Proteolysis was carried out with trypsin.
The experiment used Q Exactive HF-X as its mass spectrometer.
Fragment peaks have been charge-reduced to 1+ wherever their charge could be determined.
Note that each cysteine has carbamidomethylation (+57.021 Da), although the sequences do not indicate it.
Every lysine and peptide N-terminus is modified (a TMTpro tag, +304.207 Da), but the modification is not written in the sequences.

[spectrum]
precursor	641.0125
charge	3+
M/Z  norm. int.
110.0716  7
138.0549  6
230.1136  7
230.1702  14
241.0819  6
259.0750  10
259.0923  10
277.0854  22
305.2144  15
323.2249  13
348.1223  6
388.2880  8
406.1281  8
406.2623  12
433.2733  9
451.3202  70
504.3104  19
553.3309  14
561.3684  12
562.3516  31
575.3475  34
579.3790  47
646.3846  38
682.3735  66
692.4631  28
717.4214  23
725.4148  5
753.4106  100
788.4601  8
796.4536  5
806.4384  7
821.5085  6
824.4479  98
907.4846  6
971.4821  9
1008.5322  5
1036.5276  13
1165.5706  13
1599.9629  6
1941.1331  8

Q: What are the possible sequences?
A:
1) TFEAAM[Oxidation]EELQK, 99%

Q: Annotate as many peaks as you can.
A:
- b4, 753.41
- b5, 824.45
- y1, 451.32
- b3, 682.37
- y2, 579.38
- y2-17, 562.35
- y3, 692.46
- int M[Oxidation]E, 277.09
- tag ion, 305.21
- b2, 553.33
- b7-64, 1036.53
- b8-64, 1165.57
- b1, 406.26
- y2-18, 561.37
- int EE, 259.09
- int M[Oxidation]E-18, 259.08
- b6, 971.48
- int M[Oxidation]EE, 406.13
- b5-18, 806.44
- y4, 821.51
- int AM[Oxidation]E, 348.12
- int EE-18, 241.08
- b6-64, 907.48
- a5, 796.45
- a4, 725.41